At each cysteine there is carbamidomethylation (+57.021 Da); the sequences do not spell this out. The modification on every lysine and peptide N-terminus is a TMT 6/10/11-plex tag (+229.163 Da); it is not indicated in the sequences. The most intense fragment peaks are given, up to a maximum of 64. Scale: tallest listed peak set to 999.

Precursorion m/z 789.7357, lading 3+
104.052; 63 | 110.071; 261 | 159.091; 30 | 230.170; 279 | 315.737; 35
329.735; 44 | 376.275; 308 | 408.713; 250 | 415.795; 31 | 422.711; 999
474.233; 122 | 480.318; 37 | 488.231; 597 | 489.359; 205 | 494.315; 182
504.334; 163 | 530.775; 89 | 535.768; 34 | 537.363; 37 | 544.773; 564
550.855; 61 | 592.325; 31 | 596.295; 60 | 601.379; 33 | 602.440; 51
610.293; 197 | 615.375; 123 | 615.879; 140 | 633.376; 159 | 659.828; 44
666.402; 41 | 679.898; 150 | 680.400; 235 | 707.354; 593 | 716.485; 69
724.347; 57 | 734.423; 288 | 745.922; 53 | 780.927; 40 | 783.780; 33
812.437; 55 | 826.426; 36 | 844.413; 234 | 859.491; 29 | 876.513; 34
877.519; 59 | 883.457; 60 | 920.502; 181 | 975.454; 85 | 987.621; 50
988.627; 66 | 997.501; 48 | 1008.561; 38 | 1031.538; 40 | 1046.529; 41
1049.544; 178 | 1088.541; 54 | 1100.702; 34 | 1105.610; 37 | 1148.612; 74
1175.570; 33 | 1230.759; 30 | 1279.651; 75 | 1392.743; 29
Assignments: 376.28: y1, 504.33: y2, 633.38: y3, 734.42: y4, 920.50: y5, 1049.54: y6, 1148.61: y7, 1279.65: y8, 1392.74: y9, 592.33: b3, 707.35: b4, 844.41: b5, 422.71: b5++, 975.45: b6, 488.23: b6++, 1088.54: b7, 544.77: b7++, 610.29: b8++, 659.83: b9++, 724.35: b10++, 1031.54: y6-H2O, 535.77: b7-H2O++, 104.05: M immonium, 110.07: H immonium, 159.09: W immonium, 230.17: intact tag
Likeliest peptide: NFTDHMLMVEWTEQK
Confidence: very strong
Competing matches: nothing close
Chemical formula: C100[13C]8H165N23[15N]2O30S2
Theoretical neutral mass: 2366.1805 Da
Precursor mass error: +2.0 ppm
Intensity explained: 67%
Cleavages seen: 12 of 14
Protein's organism: Felis catus
Neutral mass: 2366.185 Da
Residues whose order the peaks leave open: N1-T3

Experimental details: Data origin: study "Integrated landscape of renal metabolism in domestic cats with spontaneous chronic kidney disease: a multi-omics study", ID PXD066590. This one is from Felis catus. The sample: material: kidney cortex. The enzyme used for digestion was trypsin. Analysis was carried out on Orbitrap Fusion Lumos.